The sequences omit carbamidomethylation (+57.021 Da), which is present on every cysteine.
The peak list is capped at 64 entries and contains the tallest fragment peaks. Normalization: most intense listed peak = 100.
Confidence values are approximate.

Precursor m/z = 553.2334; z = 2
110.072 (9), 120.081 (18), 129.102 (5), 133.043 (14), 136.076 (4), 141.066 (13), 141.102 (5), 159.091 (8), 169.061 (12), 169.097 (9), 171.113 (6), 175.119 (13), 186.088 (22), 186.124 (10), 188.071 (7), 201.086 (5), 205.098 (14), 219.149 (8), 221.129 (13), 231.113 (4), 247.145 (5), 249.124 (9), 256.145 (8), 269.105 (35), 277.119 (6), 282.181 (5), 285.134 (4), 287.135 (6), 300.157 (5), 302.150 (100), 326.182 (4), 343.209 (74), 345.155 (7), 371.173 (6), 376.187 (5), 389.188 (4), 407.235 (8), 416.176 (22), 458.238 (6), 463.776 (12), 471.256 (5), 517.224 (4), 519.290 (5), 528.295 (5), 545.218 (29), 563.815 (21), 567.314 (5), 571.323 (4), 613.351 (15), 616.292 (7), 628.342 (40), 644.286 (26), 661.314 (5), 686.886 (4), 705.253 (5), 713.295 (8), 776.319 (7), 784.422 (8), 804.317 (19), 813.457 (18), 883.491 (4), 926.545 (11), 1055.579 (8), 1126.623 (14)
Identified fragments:
  205.098 y1 +W
  302.150 y2 +P
  269.105 b2 +MH
  416.176 b3 +F
  545.218 b4 +E
  644.286 b5 +V
  804.317 b6 +C
  517.224 a4
  616.292 a5
  776.319 a6
  376.187 int FEV
  110.072 immonium H
  120.081 immonium F
  133.043 immonium C(cam)
  159.091 immonium W
Proposed sequence: MHFEVCPW 99%
Elemental formula: C51H68N12O12S2 | Precursor error: +0.1 ppm | Share of listed intensity explained: 39% | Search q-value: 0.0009 | Cleavage: one end was not made by the enzyme

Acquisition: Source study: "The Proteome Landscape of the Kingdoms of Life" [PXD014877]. Sample conditions: organism: Gallus gallus; fraction: high-pH fraction 7. Enzymatic digestion was performed using trypsin. Peptides were fragmented with HCD and the spectra were recorded on Q Exactive.